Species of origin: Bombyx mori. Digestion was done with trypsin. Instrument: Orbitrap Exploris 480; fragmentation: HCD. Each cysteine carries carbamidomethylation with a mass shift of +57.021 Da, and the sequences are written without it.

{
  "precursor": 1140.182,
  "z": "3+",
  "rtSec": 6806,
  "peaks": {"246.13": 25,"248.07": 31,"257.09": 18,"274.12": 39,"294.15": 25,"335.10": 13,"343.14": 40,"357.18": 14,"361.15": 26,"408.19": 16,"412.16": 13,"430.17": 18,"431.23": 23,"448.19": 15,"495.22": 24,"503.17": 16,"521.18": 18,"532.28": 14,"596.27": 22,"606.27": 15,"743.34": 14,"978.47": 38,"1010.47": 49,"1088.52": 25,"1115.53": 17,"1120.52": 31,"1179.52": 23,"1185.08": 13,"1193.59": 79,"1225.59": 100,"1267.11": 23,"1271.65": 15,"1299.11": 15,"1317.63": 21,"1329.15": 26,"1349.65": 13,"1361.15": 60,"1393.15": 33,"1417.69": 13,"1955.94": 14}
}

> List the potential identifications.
{"WSSCISTM[Oxidation]PLGYPFDRPIDMASFFTSNM[Oxidation]K": "99%"}

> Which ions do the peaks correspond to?
y2 +M[Oxidation]K 294.15 | y3 +N 408.19 | y4 +S 495.22 | y5 +T 596.27 | y6 +F 743.34 | y17 2+ 1010.47 | y21 2+ 1225.59 | y22 2+ +M[Oxidation] 1299.11 | y24 2+ +ST 1393.15 | b2 +WS 274.12 | b3 +S 361.15 | b4 +C 521.18 | b10 1179.52 | b19 2+ 1120.52 | y5-CH4SO 532.28 | y10-CH4SO 1115.53 | y17-CH4SO 1955.94 | y17-CH4SO 2+ 978.47 | y21-CH4SO 2+ 1193.59 | y22-CH4SO 2+ 1267.11 | y24-CH4SO 2+ 1361.15 | b3-H2O 343.14 | b4-H2O 503.17 | a2 246.13 | internal SC 248.07 | internal SSC 335.10 | internal PLGY 431.23 | internal SSCI 448.19

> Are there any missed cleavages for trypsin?
Missed cleavages: none.

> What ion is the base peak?
The peak at m/z 1225.59 belongs to y21 2+, i.e. the last 21 residues (PLGYPFDRPIDMASFFTSNMK), charge 2+.